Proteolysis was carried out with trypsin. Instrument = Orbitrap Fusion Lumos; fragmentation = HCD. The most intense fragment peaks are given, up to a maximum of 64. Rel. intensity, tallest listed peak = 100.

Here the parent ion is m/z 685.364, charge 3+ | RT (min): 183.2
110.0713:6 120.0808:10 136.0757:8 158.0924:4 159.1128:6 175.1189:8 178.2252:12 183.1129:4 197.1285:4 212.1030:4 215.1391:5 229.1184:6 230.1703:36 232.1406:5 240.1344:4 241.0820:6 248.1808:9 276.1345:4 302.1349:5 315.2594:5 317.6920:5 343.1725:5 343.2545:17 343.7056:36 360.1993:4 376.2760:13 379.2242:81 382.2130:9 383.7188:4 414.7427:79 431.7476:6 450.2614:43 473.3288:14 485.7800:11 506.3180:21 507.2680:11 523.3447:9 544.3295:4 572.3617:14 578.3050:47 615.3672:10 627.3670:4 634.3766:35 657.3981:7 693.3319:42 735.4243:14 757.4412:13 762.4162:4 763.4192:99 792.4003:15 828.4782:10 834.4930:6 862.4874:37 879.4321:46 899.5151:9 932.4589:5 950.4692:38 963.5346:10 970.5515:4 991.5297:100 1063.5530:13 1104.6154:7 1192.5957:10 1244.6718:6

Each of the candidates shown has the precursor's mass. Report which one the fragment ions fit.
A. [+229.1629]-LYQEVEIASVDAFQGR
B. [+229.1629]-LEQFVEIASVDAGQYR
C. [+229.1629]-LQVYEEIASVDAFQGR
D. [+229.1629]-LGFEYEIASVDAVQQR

Answer: A

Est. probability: 0.99
What each peak is:
175.1189: y1 +R
232.1406: y2 +G
360.1993: y3 +Q
507.2680: y4 +F
578.3050: y5 +A
693.3319: y6 +D
792.4003: y7 +V
879.4321: y8 +S
950.4692: y9 +A
1063.5530: y10 +I
1192.5957: y11 +E
343.2545: b1 +[+229.1629]-L
506.3180: b2 +Y
634.3766: b3 +Q
763.4192: b4 +E
862.4874: b5 +V
991.5297: b6 +E
1104.6154: b7 +I
158.0924: y1-NH3
343.1725: y3-NH3
932.4589: y9-H2O
1244.6718: b9-H2O
315.2594: a1
735.4243: a4
834.4930: a5
963.5346: a6
229.1184: EV internal
276.1345: FQ internal
302.1349: SVD internal
120.0808: F immonium
136.0757: Y immonium
230.1703: cleaved tag